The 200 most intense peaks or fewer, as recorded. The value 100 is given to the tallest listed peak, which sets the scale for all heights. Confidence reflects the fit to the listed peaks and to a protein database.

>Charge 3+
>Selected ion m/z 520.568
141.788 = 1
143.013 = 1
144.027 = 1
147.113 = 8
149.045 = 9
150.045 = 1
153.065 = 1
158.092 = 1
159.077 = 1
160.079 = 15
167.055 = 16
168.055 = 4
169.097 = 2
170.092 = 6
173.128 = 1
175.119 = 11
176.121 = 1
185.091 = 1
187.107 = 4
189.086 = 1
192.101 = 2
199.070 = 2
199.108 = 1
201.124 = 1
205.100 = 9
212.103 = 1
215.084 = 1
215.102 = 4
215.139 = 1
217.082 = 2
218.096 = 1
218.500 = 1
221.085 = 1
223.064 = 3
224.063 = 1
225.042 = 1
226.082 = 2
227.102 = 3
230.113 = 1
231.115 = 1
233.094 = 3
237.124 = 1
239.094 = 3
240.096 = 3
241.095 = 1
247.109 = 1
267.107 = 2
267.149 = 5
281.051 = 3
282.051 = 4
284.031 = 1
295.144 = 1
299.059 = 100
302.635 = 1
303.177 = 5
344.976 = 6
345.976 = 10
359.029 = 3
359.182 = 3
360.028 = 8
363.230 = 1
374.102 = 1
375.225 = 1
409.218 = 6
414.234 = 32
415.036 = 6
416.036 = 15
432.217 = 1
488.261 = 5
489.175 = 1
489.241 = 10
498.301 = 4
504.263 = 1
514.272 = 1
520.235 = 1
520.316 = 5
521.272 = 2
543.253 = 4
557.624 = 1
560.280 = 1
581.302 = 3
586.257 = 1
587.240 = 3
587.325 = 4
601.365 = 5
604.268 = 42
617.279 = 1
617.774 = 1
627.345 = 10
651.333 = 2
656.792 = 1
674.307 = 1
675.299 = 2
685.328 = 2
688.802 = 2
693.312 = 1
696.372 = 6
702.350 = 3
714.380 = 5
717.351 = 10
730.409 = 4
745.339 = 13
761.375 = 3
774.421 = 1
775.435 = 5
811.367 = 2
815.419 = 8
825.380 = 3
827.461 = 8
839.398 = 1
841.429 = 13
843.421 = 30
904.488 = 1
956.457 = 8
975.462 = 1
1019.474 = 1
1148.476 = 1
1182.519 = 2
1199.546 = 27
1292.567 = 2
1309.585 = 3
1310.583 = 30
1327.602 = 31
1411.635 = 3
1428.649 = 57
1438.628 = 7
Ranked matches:
- MTQNEDRFEAYR [0.99]
Formula: C65H98N20O23S; Explained intensity: 28%; Source protein: TOG domain-containing protein (gcn-1, B3CJ34); Residues: 2584-2595; Organism: Caenorhabditis elegans; Observed mass: 1558.682 Da; Residues whose order the peaks leave open: F8-E9, A10-Y11
Identified fragments: y1 = 175.12, y3 = 409.22, y5 = 685.33, y6 = 841.43, y7 = 956.46, y8^2 = 543.25, y9 = 1199.55, y10 = 1327.60, y11 = 1428.65, b2 = 233.09, y1-NH3 = 158.09, y9-NH3 = 1182.52, y10-H2O = 1309.59, y10-NH3 = 1310.58, b2-H2O = 215.08, a2 = 205.10, y1 13C = 176.12

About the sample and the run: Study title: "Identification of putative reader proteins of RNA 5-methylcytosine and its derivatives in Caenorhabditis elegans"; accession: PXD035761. The analysed material came from Caenorhabditis elegans. Experimental condition: material: whole worm lysate, RNA bait pulldown; time: gravid adult; medium: NGM plates with E. coli HB101. Proteins were proteolysed with trypsin. Instrument for these spectra: Q Exactive. These are deconvoluted peaks, so an ion of higher charge, the precursor included, can appear at its 1+ m/z.